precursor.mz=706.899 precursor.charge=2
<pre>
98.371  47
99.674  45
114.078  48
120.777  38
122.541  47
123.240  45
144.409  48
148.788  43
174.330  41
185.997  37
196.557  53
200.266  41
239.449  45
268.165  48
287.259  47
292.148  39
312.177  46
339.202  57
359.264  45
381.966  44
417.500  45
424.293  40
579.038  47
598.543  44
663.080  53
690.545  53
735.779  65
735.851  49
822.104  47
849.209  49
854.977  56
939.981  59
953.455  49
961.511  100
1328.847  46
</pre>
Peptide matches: {"LGPALAC[+57.0215]GNTVVLK": "uncertain, 60%", "anything else": "uncertain, 40%"}
Matched peaks: 359.26 y3, 961.51 y9, 268.17 b3, 339.20 b4

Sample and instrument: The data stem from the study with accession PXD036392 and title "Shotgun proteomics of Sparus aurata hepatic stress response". The sample is from Sparus aurata. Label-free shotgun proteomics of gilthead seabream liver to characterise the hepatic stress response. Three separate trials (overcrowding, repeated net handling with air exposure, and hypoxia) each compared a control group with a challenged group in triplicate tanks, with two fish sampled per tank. Sample details: material: liver; trial: net handling; time: 45 days. The peptides result from digestion with trypsin. Note that the instrument was Q Exactive.